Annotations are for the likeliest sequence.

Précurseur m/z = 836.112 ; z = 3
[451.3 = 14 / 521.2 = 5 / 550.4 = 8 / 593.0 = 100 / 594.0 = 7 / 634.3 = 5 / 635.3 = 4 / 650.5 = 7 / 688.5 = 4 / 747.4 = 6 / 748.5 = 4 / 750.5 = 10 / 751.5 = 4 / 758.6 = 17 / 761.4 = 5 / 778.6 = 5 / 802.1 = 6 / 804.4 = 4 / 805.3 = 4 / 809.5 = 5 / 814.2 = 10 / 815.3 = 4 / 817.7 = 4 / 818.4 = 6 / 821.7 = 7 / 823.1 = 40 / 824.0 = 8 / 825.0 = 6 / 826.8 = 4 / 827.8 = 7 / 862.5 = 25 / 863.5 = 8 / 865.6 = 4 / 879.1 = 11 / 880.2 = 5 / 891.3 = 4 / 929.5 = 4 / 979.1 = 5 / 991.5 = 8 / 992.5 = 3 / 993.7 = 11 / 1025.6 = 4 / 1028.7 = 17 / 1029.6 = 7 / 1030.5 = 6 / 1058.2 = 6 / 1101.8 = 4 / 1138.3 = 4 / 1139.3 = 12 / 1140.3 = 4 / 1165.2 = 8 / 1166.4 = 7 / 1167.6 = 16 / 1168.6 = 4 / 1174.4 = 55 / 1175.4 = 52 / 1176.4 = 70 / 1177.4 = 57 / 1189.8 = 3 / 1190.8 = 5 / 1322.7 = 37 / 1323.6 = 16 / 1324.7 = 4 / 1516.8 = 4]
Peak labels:
451.3	y1
550.4	y2
750.5	y4
865.6	y5
593.0	y7^2
650.5	y8^2
758.6	y10^2
823.1	y11^2
993.7	y14^2
1058.2	y15^2
521.2	b2
634.3	b3
747.4	b4
862.5	b5
991.5	b6
1322.7	b9
879.1	b12^2
929.5	b13^2
979.1	b14^2
1028.7	b15^2
814.2	y11-H2O^2
748.5	b4 iso1
751.5	y4 iso1
863.5	b5 iso1
992.5	b6 iso1
1323.6	b9 iso1
Interpretation: [TMTpro]-SEILDESEDYRDTVVK[TMTpro]
Match probability: 99%
PTMs: a TMTpro tag on the N-terminus and a TMTpro tag on K16
Matched intensity: 48%

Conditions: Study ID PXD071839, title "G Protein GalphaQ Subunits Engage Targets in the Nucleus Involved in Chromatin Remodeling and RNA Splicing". Sample: Homo sapiens. Biotin labeling (500 µM, 1 h), streptavidin pulldown, on-bead trypsin digestion, TMT10plex labeling, high-pH reversed-phase fractionation into 8 fractions; nano-LC C18 on Orbitrap Fusion with multinotch SPS-MS3; Proteome Discoverer 2.4. Digestion was done with trypsin. Mass spectrometer: Orbitrap Fusion. Fragmentation method: CID. Fragment masses are of low resolution, good to about 0.5 m/z.